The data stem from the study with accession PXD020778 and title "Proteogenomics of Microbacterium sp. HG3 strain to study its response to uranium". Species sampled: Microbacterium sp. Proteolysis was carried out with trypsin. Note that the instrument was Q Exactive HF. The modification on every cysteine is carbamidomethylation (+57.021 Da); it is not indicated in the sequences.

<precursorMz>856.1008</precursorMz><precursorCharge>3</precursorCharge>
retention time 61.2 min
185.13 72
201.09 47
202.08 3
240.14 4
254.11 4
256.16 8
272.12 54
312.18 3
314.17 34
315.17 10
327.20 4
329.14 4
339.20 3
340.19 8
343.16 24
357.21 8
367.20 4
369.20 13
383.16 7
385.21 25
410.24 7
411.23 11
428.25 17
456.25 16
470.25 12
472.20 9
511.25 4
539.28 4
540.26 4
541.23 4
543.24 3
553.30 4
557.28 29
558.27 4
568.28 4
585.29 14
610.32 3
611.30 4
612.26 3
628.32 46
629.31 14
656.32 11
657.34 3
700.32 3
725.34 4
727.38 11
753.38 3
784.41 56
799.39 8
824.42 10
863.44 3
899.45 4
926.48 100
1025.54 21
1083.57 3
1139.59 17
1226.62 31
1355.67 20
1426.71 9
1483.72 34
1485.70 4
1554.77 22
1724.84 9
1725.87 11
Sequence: LAEAAEASVGLAGAESNVAAGVASTGHR 99%
Modifications: none; Precursor error: +0.9 ppm; Matched intensity: 83%; Bonds covered: 22 of 27; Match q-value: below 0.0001
Matched peaks: 185.13 (b2), 201.09 (int AE), 202.08 (int SN), 254.11 (int AEA-H2O), 272.12 (int AEA), 312.18 (y2), 314.17 (b3), 315.17 (int ASVG), 329.14 (int AGAE), 343.16 (int AEAA), 357.21 (a4), 367.20 (b4-H2O), 369.20 (y3), 385.21 (b4), 428.25 (a5), 456.25 (b5), 470.25 (y4), 557.28 (y5), 585.29 (b6), 628.32 (y6), 656.32 (b7), 725.34 (b8-H2O), 727.38 (y7), 784.41 (y8), 824.42 (b9-H2O), 899.45 (b10), 926.48 (y10), 1025.54 (y11), 1083.57 (b12), 1139.59 (y12), 1226.62 (y13), 1355.67 (y14), 1426.71 (y15), 1483.72 (y16), 1554.77 (y17)